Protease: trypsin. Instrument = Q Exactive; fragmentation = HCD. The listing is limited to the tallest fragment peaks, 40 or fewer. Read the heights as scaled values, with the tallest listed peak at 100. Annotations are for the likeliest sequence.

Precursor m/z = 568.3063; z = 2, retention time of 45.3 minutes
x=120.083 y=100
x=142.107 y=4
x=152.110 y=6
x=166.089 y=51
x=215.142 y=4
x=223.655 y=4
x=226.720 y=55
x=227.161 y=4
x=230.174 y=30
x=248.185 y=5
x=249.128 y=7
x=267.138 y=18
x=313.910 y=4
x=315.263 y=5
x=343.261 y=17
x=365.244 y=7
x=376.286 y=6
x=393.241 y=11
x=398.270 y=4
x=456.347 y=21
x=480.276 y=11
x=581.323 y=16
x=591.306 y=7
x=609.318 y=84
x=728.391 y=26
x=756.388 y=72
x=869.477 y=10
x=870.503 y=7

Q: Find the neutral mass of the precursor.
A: 1134.598 Da. Working: subtract the proton mass 1.00728 from the m/z, then multiply by 2.

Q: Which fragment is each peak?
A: y1+ +F at 166.089, y2+ +T at 267.138, b1+ +[+229.1629]-Y at 393.241, b2+ +S at 480.276, b3+ +E at 609.318, b4+ +F at 756.388, b5+ +L at 869.477, y2-H2O+ at 249.128, b3-H2O+ at 591.306, a1+ at 365.244, a3+ at 581.323, a4+ at 728.391, internal-LT at 215.142, imm. F at 120.083, intact tag at 230.174

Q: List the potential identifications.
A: [+229.1629]-YSEFLTF (99%)

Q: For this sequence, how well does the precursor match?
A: We calculate m/z 568.2973, so the error is +15.9 ppm.